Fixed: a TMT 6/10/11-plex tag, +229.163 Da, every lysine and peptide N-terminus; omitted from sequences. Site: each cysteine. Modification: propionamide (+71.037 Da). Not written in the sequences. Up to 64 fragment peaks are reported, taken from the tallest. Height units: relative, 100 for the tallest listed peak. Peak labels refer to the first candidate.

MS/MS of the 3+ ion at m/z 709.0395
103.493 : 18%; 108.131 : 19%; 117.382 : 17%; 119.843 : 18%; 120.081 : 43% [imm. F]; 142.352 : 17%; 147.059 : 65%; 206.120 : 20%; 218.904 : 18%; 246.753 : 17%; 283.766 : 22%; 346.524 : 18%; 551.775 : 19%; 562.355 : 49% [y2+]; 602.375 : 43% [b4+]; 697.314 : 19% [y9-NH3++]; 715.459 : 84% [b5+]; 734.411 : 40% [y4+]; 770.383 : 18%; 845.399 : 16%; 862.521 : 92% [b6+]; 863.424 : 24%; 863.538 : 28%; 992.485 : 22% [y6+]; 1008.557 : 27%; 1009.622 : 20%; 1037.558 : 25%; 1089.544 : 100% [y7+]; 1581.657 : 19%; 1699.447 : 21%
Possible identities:
1. ASLTLFCPEEGDWK | firm
Mods: only the fixed ones
Elemental formula: C91[13C]8H151N19[15N]2O28S
Calculated mass: 2124.0967 Da
Mass error: -0.0 ppm
Matched intensity: 52%
Bonds covered: 7 of 13
Stretches of unproven order: A1-T4, G11-D12, W13-K14

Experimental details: The material is from Mus musculus. Experimental condition: material: brain myelin; mixed conditions: wild type and FA2H knockout at 6, 13 and 17 months. enzyme=trypsin. Acquisition instrument: LTQ Orbitrap Velos. Note that fragments of known charge are reported as if singly charged.